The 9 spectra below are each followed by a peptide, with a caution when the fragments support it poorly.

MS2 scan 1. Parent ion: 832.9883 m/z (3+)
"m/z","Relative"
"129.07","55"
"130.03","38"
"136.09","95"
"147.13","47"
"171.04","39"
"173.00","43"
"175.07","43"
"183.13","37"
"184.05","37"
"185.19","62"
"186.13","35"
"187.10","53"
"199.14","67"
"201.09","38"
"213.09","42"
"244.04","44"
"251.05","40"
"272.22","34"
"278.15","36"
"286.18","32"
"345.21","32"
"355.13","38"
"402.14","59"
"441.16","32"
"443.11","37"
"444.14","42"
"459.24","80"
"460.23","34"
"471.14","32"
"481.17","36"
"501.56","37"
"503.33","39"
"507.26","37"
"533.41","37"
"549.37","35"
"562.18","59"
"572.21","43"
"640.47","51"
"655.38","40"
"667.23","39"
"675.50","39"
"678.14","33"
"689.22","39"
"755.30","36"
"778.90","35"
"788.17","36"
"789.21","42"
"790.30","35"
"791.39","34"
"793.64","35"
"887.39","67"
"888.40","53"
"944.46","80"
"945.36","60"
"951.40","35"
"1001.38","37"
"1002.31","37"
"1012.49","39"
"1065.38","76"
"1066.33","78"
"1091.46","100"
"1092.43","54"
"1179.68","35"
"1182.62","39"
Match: none found

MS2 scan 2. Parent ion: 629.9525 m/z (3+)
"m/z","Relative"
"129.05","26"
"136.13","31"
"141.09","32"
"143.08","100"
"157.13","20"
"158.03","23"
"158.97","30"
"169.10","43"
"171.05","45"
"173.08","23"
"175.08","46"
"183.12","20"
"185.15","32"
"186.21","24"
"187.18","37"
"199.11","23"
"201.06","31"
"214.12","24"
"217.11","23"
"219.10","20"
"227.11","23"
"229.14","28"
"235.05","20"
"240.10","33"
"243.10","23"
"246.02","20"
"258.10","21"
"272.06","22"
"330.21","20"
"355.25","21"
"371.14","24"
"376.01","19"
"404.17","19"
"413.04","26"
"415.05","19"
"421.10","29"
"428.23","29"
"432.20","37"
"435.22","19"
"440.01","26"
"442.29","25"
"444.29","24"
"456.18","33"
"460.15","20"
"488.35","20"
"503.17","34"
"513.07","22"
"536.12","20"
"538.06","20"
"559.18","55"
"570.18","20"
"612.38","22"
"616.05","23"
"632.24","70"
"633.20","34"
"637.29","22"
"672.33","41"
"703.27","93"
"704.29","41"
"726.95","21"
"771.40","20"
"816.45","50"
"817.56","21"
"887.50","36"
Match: AVCMLS[Phospho]NTTAIAEAWAR (possible, 55%) or AVCMLSNT[Phospho]TAIAEAWAR (unlikely, 25%) or AVCMLSNTT[Phospho]AIAEAWAR (unlikely, 15%)
Explained peaks (top candidate):
- y1 +R, 175.08
- y3 +WA, 432.20
- y4 +A, 503.17
- y5 +E, 632.24
- y6 +A, 703.27
- y7 +I, 816.45
- y8 +A, 887.50
- y8++, 444.29
- b2 +AV, 171.05
- y1-NH3, 158.03
- a2, 143.08
- y2 or a3, 246.02
- immonium W, 158.97
- y5 iso1, 633.20
- y6 iso1, 704.29
- y7 iso1, 817.56

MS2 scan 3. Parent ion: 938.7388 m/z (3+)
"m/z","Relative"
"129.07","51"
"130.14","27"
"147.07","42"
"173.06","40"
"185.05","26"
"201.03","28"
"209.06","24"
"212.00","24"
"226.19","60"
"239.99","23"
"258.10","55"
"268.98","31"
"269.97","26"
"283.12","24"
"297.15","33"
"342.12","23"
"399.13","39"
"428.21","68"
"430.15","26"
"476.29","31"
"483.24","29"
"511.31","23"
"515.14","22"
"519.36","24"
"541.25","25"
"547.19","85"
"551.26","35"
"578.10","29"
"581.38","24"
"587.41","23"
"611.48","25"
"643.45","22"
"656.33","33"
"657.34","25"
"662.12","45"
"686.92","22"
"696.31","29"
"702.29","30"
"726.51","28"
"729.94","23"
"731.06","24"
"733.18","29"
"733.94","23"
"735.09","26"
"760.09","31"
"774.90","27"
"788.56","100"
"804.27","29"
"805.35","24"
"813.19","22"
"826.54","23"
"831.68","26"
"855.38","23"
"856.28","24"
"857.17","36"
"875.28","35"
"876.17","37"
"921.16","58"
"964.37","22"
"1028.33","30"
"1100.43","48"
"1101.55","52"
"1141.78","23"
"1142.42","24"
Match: AEGAGTEEEGTQKES[Phospho]EPQAAADATEVK via the M+1 peak (unlikely, 35%) or AEGAGTEEEGT[Phospho]QKESEPQAAADATEVK via the M+1 peak (unlikely, 30%) or AEGAGT[Phospho]EEEGTQKESEPQAAADATEVK via the M+1 peak (unlikely, 25%)
Explained peaks (top candidate):
- y1 +K, 147.07
- y4 +TEV, 476.29
- y5 +A, 547.19
- y6 +D, 662.12
- y7 +A, 733.18
- y8 +A, 804.27
- y9 +A, 875.28
- y11 +PQ, 1100.43
- b2 +AE, 201.03
- b3 +G, 258.10
- b16++, 857.17
- y1-H2O, 129.07
- b3-H2O, 239.99
- b9-H2O, 856.28
- b12-H2O, 1142.42
- a2, 173.06
- b18-H3PO4++ or y18-H3PO4++, 921.16

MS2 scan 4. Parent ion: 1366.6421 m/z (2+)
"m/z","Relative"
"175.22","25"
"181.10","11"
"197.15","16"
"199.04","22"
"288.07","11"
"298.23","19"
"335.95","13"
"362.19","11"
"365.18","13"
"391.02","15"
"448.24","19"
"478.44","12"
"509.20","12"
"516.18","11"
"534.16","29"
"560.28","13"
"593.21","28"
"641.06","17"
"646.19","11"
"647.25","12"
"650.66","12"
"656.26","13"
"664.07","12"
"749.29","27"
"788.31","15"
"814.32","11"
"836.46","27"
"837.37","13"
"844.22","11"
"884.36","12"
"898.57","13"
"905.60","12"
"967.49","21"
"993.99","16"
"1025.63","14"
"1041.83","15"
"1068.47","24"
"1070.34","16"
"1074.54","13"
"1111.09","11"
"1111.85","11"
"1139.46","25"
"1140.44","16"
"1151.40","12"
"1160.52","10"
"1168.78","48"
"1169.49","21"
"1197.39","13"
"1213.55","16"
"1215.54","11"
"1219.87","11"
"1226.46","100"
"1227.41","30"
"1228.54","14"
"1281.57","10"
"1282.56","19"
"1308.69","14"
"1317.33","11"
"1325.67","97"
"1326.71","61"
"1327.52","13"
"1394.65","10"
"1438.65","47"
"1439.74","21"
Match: unknown

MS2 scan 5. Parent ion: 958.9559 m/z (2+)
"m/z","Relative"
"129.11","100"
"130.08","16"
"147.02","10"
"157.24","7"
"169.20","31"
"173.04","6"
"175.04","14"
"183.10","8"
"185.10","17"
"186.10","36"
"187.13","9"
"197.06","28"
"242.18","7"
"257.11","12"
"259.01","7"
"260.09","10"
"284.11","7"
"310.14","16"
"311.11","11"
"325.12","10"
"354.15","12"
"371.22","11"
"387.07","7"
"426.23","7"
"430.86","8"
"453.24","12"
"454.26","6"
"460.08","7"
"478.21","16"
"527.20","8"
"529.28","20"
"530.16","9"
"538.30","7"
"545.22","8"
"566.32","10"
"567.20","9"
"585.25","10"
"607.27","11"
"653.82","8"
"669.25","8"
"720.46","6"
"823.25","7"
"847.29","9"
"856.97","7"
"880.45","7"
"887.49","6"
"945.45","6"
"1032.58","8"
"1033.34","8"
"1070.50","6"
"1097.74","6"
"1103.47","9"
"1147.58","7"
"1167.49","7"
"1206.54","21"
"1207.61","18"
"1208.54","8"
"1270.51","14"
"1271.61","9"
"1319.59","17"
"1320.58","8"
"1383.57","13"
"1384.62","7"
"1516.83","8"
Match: AGKPVICAT[Phospho]QM[Oxidation]LESMIK via the M+1 peak (probable, 95%)
Explained peaks:
- y1 +K, 147.02
- y2 +I, 260.09
- y4 +SM, 478.21
- y5 +E, 607.27
- y6 +L, 720.46
- b2 +AG, 129.11
- b3 +K, 257.11
- b4 +P, 354.15
- b5 +V, 453.24
- b6 +I, 566.32
- b7 +C, 669.25
- y2-H2O, 242.18
- a6, 538.30

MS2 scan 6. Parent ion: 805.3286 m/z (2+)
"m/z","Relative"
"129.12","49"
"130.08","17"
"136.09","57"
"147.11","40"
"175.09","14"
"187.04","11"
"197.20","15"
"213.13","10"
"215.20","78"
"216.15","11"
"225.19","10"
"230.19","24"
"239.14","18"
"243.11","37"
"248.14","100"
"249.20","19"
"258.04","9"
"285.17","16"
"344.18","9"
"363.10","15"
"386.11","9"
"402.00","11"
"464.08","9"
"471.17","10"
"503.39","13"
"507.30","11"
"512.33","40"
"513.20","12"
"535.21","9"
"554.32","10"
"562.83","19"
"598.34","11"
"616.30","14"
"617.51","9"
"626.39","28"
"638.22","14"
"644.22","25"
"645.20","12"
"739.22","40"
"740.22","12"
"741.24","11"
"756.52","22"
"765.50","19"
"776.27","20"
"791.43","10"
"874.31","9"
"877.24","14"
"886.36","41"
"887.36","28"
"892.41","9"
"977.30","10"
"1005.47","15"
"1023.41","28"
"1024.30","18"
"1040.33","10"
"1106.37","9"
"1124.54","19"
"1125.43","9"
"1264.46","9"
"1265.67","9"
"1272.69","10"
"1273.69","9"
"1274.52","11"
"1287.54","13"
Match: EIYT[Phospho]HFTCATDTK (likely, 65%) or EIY[Phospho]THFTCATDTK (unlikely, 20%)
Explained peaks (top candidate):
- y1 +K, 147.11
- y2 +T, 248.14
- y3 +D, 363.10
- y4 +T, 464.08
- y5 +A, 535.21
- y6 +C, 638.22
- y7 +T, 739.22
- y8 +F, 886.36
- y9 +H, 1023.41
- y9++, 512.33
- b2 +EI, 243.11
- y1-H2O, 129.12
- y9-H2O, 1005.47
- y10-H3PO4, 1106.37
- b2-H2O, 225.19
- b5-H3PO4, 626.39
- b7-H3PO4, 874.31
- b8-H3PO4, 977.30
- b11-H3PO4, 1264.46
- a2, 215.20
- prec-H3PO4++, 756.52
- immonium Y, 136.09
- y7 iso1, 740.22
- y8 iso1, 887.36
- y9 iso1, 1024.30

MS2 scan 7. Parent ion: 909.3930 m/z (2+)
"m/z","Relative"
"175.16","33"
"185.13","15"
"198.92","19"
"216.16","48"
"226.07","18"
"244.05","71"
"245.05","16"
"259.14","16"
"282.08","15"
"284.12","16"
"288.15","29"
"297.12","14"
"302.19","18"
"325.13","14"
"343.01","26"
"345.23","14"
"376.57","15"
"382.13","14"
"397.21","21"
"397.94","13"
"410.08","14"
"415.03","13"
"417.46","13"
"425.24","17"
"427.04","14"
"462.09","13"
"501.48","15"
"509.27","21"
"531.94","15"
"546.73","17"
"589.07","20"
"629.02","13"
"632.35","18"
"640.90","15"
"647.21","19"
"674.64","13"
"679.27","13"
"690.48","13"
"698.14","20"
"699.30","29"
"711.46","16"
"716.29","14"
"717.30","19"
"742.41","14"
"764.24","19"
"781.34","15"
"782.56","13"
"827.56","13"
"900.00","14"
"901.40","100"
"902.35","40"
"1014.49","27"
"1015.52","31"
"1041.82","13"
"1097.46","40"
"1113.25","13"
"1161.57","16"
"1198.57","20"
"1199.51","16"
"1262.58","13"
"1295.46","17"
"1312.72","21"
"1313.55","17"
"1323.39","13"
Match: unknown

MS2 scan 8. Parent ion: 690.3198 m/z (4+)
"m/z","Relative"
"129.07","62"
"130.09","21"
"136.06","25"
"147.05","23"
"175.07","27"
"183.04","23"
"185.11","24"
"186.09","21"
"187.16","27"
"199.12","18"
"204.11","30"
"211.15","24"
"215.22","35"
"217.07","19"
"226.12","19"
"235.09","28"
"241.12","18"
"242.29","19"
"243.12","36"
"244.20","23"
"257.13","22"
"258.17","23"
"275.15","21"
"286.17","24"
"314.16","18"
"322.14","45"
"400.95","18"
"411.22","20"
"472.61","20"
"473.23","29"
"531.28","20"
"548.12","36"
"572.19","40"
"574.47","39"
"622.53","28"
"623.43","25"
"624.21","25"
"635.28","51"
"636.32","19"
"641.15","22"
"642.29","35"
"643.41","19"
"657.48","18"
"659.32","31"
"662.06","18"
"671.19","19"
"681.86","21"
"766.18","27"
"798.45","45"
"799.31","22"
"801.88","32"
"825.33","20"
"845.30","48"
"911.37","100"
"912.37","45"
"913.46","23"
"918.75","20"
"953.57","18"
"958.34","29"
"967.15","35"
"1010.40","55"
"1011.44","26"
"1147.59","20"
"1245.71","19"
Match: KNVTESPS[Phospho]FSAGDNPHVLYSPEFR (possible, 45%) or KNVTESPSFS[Phospho]AGDNPHVLYSPEFR (unlikely, 30%) or KNVTES[Phospho]PSFSAGDNPHVLYSPEFR (unlikely, 20%)
Explained peaks (top candidate):
- y1 +R, 175.07
- y2 +F, 322.14
- y4 +PE, 548.12
- y5 +S, 635.28
- y6 +Y, 798.45
- y7 +L, 911.37
- y8 +V, 1010.40
- y9 +H, 1147.59
- y9++, 574.47
- y14++, 801.88
- y15++ +S, 845.30
- y16++ +F, 918.75
- b2 +KN, 243.12
- b5 +VTE, 572.19
- b6 +S, 659.32
- b6-NH3, 642.29
- b8-H3PO4, 825.33
- a2, 215.22
- a3, 314.16
- b2-NH3 or y3++, 226.12
- immonium Y, 136.06
- y5 iso1, 636.32
- y6 iso1, 799.31
- y7 iso1, 912.37
- y8 iso1, 1011.44

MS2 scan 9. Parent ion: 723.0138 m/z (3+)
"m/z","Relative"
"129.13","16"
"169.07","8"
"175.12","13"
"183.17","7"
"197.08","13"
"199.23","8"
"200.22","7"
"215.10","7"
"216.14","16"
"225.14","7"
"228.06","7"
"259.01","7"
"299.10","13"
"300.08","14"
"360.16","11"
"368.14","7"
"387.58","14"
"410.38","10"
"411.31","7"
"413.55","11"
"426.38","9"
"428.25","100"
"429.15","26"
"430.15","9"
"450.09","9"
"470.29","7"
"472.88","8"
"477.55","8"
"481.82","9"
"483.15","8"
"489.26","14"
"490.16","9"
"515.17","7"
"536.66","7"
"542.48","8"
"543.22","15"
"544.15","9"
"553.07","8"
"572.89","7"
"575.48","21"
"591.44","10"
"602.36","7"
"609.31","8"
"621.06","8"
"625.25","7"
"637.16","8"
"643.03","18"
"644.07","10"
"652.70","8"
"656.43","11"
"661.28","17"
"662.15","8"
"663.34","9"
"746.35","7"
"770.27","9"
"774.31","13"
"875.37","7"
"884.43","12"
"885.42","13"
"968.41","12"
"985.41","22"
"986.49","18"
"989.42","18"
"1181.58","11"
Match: KACADATLSQIT[Phospho]NNIDPVGR (possible, 50%) or KACADATLS[Phospho]QITNNIDPVGR (possible, 50%)
Explained peaks (top candidate):
- y1 +R, 175.12
- y4 +PVG, 428.25
- y6 +ID, 656.43
- y7 +N, 770.27
- y8 +N, 884.43
- b5, 489.26
- b7 +AT, 661.28
- b8 +L, 774.31
- b10 +SQ, 989.42
- b18++, 968.41
- b2-NH3, 183.17
- a8, 746.35
- y5 or b6-NH3, 543.22
- y4 iso1, 429.15
- b7 iso1, 662.15

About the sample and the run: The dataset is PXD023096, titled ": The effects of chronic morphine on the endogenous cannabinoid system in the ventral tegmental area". The sample is from Rattus norvegicus. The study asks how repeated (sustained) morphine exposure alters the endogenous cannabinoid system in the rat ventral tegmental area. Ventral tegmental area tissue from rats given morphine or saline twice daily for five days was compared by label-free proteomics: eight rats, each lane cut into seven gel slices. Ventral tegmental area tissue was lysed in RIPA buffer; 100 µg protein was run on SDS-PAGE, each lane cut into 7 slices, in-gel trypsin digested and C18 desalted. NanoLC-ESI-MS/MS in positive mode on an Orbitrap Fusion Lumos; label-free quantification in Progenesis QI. Acquisition instrument: Orbitrap Fusion Lumos. Expect fragment mass errors of up to 0.5 m/z.